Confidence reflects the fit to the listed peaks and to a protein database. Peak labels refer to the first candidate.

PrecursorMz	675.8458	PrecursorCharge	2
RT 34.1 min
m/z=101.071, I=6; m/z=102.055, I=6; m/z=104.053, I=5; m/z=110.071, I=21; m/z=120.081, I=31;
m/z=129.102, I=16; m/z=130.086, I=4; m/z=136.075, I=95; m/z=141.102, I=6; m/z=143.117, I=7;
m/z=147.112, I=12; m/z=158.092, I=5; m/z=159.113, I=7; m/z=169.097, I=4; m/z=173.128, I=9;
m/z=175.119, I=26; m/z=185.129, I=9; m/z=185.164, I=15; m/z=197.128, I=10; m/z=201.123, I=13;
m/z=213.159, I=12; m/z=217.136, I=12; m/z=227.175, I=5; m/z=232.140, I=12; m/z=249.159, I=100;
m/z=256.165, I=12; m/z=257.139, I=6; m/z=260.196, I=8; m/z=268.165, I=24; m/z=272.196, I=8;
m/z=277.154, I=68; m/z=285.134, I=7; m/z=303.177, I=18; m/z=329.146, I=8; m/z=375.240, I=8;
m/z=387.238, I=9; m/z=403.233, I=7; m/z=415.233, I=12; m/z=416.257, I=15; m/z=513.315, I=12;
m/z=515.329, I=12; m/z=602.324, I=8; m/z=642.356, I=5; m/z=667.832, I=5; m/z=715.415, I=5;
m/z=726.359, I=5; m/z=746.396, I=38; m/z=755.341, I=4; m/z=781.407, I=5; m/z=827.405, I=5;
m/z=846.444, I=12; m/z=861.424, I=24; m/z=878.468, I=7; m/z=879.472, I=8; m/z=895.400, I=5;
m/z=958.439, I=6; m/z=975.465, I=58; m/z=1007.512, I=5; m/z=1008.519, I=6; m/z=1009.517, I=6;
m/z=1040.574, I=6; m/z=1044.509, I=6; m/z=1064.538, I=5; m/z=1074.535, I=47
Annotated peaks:
  136.075 imm. Y
  158.092 y1-NH3
  175.119 y1
  185.129 int(LA)
  185.164 int(LV-CO)
  213.159 int(LV)
  232.140 y2
  249.159 a2
  277.154 b2
  303.177 y3
  329.146 int(VND)
  416.257 y4
  515.329 y5
  746.396 y7
  861.424 y8
  958.439 y9-NH3
  975.465 y9
  1074.535 y10
Best candidate: YLVNDAC(+57.02)VLAGR - 0.99
PTMs: carbamidomethylation on C7
Chemical formula: C58H95N17O18S
Precursor error: +0.6 ppm
Share of listed intensity explained: 59%
Cleavages seen: 9 of 11
From protein: Adenylyltransferase and sulfurtransferase MOCS3 (MOCS3, O95396)
Protein positions: 187-198
Taxon: Homo sapiens
Residues whose order the peaks leave open: Y1-L2, A6-C7

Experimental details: The sample under study is from Homo sapiens. Conditions of this sample: run type: fraction series; strain: HCCLM3; material: cells; health: hepatocellular carcinoma; method: Q Exactive, data-dependent LC-MS/MS. Fragmented using HCD.